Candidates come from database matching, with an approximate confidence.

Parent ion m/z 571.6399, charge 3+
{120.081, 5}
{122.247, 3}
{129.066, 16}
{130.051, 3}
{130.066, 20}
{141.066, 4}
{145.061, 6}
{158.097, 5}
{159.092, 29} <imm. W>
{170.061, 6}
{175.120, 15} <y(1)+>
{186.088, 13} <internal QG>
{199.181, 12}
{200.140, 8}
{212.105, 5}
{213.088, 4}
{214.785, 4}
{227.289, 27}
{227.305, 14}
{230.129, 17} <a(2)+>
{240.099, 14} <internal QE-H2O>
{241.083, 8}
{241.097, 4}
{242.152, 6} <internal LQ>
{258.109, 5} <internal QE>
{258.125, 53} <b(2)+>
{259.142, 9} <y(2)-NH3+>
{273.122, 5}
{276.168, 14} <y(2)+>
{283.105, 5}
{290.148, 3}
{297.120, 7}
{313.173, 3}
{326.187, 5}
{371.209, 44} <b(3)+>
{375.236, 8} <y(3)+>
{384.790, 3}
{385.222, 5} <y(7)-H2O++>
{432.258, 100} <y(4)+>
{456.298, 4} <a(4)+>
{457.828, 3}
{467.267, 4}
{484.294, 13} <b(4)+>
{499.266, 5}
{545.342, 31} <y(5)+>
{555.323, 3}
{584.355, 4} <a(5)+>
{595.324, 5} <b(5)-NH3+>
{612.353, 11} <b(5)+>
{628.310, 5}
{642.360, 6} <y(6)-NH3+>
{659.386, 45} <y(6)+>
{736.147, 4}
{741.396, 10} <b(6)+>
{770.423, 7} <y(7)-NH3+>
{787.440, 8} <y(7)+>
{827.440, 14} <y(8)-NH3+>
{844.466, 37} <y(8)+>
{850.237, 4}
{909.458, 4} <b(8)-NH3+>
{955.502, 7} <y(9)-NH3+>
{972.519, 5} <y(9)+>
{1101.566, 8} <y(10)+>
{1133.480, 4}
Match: WALLQEQGQNLGVTR (confidence 0.99)
Mods: none
Calculated monoisotopic mass: 1711.9006 Da
Mass error: -1.6 ppm
Matched intensity: 72%
Bond coverage: 13 of 14
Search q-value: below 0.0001
Order not fixed by the main ion series: W1-A2

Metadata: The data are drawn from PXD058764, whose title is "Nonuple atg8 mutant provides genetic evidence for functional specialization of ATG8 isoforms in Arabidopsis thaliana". Source organism: Arabidopsis thaliana. The sample: strain: Col-0; material: seedlings, 7-day-old; extract: streptavidin pull-down of biotinylated proteins, on-bead trypsin digest. Proteolytic enzyme: trypsin. Fragment spectra were generated by HCD and measured on Orbitrap Exploris 480.